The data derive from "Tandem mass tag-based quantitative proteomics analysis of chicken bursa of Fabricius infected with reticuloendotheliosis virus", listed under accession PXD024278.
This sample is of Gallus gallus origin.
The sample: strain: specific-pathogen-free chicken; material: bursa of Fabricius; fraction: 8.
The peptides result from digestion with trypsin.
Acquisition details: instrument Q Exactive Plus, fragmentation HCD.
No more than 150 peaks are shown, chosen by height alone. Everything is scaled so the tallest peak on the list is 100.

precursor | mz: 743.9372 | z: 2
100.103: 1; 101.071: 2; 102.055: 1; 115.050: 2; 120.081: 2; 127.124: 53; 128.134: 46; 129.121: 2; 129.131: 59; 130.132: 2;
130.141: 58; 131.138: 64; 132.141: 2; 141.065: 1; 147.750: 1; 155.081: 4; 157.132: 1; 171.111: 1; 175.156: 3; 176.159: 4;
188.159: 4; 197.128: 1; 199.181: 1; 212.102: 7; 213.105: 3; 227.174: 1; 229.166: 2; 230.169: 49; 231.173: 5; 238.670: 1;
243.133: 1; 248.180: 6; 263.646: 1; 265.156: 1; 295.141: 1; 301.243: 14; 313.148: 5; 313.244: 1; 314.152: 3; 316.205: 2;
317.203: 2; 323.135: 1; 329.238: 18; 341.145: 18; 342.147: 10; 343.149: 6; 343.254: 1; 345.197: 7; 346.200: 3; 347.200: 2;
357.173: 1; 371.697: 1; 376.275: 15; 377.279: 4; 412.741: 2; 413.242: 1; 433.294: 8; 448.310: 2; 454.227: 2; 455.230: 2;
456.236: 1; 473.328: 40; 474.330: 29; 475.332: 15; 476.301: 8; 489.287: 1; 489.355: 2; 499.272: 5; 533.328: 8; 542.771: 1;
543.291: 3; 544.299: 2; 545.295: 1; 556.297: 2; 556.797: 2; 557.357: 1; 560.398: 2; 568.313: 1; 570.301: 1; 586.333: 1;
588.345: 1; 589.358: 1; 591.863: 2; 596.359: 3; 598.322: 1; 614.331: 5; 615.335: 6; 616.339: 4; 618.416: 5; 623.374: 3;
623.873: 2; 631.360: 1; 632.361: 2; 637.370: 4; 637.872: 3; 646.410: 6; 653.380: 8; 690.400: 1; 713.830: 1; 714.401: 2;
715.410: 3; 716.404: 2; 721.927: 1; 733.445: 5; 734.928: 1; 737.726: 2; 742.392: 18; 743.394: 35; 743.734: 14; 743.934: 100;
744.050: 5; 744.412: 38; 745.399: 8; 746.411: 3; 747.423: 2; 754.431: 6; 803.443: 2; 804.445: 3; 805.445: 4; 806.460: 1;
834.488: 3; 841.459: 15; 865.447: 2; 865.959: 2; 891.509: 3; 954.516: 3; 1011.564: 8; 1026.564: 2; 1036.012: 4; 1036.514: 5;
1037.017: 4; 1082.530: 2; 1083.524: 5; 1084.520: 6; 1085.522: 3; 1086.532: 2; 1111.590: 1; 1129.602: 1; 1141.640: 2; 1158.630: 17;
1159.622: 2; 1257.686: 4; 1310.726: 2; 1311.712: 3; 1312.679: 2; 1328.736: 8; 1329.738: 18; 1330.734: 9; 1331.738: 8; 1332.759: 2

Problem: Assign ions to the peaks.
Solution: y1+ +K[TMT6plex] at 376.275, y2+ +G at 433.294, y3+ +Y at 596.359, y4+ +G at 653.380, y5+ +T at 754.431, y6+ +S at 841.459, y8+ +GL at 1011.564, y9+ +F at 1158.630, b1+ +[TMT6plex]-V at 329.238, b2+ +F at 476.301, b3+ +G at 533.328, b4+ +L at 646.410, b5+ +S at 733.445, b6+ +T at 834.488, b7+ +G at 891.509, b9+ +YG at 1111.590, a1+ at 301.243, a2+ at 448.310, a4+ at 618.416, prec-H2O++ at 734.928, prec++ at 743.934, immonium F at 120.081, whole tag at 230.169, tag reporter at 127.124, tag reporter at 128.134, tag reporter at 129.131, tag reporter at 130.132, tag reporter at 130.141, tag reporter at 131.138, tag reporter 13C at 132.141, whole tag 13C at 231.173, y1+ 13C at 377.279

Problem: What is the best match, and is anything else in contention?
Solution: [TMT6plex]-VFGLSTGYGK[TMT6plex]
Confidence: 99%

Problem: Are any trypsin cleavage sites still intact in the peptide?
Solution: Zero.

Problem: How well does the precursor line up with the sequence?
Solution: Taking 743.9371 as the calculated m/z, the error equals +0.1 ppm.